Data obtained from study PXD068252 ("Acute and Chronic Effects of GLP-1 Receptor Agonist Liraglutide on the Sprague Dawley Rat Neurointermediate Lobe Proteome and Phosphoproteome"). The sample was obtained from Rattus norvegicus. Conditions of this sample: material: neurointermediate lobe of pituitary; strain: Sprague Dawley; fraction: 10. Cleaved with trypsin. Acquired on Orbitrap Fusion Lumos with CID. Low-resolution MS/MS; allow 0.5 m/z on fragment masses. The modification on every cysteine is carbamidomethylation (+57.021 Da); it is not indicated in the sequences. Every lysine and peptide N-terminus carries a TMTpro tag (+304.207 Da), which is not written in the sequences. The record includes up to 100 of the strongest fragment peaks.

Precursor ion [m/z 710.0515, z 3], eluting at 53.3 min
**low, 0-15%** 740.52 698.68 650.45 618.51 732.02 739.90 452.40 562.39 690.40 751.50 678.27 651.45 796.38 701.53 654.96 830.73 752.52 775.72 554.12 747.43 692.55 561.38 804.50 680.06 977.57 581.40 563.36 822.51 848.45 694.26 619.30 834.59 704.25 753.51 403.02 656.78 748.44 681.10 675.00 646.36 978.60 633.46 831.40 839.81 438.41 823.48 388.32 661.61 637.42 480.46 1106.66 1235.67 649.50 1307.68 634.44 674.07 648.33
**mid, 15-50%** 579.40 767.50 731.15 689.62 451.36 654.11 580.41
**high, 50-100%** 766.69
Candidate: QSQVTEEEAATAQK
P(correct): 0.99
Alternatives: n/a
Formula: C77[13C]14H152N20[15N]4O33 | Monoisotopic mass: 2127.1305 Da | Error: +1.0 ppm | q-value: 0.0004 | From protein: A-kinase anchor protein 12 (Akap12, Q5QD51) | Residues: 1173-1186 | Stretches of unproven order: Q1-V4, T5-E6
Marked peaks: b(12)-H2O++ (766.69), y(2)+ (579.40), b(11)-H2O++ (731.15), b(10)++ (689.62), y(1)+ (451.36), b(9)++ (654.11), y(2)+ isotope (580.41), y(3)+ (650.45), b(8)++ (618.51), b(11)++ (739.90), y(1)+ isotope (452.40), y(2)-NH3+ (562.39), y(4)+ (751.50), y(3)+ isotope (651.45), b(4)+ (747.43), y(2)-H2O+ (561.38), y(5)-H2O+ (804.50), b(6)+ (977.57), y(2)-NH3+ isotope (563.36), y(5)+ (822.51), b(4)+ isotope (748.44), b(6)+ isotope (978.60), y(5)+ isotope (823.48)